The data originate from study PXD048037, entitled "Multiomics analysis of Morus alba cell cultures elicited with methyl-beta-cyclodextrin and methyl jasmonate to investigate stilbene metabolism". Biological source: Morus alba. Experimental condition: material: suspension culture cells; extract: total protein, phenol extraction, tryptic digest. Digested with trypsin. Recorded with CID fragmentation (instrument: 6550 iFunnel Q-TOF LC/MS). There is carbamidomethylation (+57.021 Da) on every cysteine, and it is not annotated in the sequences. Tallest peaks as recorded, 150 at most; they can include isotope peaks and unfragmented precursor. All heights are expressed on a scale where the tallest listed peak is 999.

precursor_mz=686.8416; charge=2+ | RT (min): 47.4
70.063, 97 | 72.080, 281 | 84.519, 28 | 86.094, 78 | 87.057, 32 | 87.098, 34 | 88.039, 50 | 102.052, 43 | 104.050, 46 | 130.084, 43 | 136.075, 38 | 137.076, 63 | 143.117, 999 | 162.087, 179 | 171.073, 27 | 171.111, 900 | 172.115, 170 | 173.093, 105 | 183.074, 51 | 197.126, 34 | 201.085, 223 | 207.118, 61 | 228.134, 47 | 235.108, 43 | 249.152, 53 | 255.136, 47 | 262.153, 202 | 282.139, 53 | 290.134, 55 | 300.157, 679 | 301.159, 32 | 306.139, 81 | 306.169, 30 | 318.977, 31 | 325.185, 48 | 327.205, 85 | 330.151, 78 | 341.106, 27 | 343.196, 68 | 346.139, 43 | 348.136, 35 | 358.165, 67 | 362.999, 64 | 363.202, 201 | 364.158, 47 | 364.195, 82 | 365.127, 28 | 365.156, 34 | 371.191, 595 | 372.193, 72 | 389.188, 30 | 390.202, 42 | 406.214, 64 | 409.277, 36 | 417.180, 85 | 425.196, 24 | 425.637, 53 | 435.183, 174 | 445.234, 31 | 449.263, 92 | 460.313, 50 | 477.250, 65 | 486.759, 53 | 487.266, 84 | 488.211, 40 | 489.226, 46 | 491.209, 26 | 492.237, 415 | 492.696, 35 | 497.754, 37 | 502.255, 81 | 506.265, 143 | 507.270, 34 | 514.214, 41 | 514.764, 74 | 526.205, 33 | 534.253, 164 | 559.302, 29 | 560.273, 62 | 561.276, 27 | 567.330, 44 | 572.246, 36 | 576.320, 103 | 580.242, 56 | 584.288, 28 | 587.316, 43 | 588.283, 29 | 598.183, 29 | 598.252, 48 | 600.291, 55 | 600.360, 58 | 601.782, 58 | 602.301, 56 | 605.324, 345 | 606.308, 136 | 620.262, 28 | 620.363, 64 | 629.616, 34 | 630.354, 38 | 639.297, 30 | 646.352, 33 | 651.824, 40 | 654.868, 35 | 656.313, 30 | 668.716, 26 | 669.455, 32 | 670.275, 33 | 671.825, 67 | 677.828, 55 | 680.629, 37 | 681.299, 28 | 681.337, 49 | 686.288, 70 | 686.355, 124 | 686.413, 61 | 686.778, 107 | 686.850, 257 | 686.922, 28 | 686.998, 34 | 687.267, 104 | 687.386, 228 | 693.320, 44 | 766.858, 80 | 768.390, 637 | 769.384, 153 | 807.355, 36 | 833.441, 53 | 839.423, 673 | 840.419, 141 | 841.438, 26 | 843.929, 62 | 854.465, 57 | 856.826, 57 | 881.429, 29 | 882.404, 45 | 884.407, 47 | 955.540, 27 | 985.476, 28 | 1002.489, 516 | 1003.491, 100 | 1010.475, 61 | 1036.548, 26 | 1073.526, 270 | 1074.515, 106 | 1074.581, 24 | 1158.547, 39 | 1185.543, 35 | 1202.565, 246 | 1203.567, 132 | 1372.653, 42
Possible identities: {"AVEAYAYLETSR": "99%"}
PTMs: none; Elemental formula: C61H93N15O21; Theoretical neutral mass: 1371.6670 Da; Share of listed intensity explained: 58%; From protein: Quinone oxidoreductase-like protein (L484_020497, W9S0M4); Location: 301-312
Peak annotations: 72.08 imm. V | 86.09 imm. L/I | 136.08 imm. Y | 143.12 a2 | 171.11 b2 | 172.12 b2 iso1 | 173.09 int. EA-CO | 183.07 int. EA-H2O | 201.09 int. EA | 235.11 int. AY | 262.15 y2 | 282.14 b3-H2O | 300.16 b3 | 301.16 b3 iso1 | 343.20 a4 | 363.20 y3 | 371.19 b4 | 372.19 b4 iso1 | 435.18 int. EAYA | 492.24 y4 | 534.25 b5 | 587.32 y5-H2O | 601.78 y10++ | 605.32 y5 | 677.83 precursor-H2O++ | 768.39 y6 | 839.42 y7 | 840.42 y7 iso1 | 881.43 b8 | 985.48 y8-NH3 | 1002.49 y8 | 1003.49 y8 iso1 | 1010.48 b9 | 1073.53 y9 | 1185.54 y10-NH3 | 1202.57 y10 | 1203.57 y10 iso1